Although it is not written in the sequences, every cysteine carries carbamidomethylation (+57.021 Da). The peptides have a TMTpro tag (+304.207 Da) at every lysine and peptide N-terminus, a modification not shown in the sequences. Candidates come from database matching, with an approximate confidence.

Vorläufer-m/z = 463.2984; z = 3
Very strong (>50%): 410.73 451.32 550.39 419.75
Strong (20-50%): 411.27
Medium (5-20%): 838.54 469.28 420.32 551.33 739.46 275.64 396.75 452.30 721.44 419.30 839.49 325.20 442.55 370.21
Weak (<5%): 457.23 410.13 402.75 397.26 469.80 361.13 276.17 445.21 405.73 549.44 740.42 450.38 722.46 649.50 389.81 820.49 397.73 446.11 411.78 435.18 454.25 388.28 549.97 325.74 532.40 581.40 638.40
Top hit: YLGTVVK
Estimated probability: 99%
Calculated mass: 1386.8732 Da; Bonds covered: 3 of 6; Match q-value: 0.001; Species: Streptomyces formicae; Measured neutral mass: 1386.873 Da; Order not fixed by the main ion series: Y1-T4
Annotation:
y2 2+: 275.64
y3 2+: 325.20
b4 2+: 370.21
b5-H2O 2+: 410.73
b5 2+: 419.75
y1: 451.32
y1 13C: 452.30
b6 2+: 469.28
y2: 550.39
y2 13C: 551.33
b4-H2O: 721.44
b4-H2O 13C: 722.46
b4: 739.46
b4 13C: 740.42
b5: 838.54
b5 13C: 839.49

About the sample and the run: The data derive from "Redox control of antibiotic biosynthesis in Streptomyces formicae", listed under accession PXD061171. The sample comes from Streptomyces formicae. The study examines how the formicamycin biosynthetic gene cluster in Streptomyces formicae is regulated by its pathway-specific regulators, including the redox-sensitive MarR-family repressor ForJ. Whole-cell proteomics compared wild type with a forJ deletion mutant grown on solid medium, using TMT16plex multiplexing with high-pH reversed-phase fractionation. Protease for the digest: trypsin. Note that the data were acquired on Orbitrap Eclipse with CID fragmentation. The fragment scans are low resolution (about ±0.5 m/z).